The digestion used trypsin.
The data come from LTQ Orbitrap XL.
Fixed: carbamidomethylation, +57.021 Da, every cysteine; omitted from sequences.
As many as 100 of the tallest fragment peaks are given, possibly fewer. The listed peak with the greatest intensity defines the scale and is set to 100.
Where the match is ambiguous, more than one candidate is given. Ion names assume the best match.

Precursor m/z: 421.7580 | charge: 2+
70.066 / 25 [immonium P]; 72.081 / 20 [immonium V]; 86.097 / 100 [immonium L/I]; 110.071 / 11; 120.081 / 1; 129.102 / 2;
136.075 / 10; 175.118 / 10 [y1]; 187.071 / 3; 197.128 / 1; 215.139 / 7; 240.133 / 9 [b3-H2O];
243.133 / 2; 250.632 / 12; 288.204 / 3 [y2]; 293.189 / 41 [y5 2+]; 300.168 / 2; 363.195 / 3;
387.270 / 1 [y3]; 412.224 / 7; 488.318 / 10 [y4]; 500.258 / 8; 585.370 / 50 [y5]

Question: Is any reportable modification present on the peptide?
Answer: No.

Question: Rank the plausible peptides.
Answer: GSLPTVLR
ID confidence: confident, 99%

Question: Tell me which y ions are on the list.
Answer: y1, y2, y3, y4 and y5.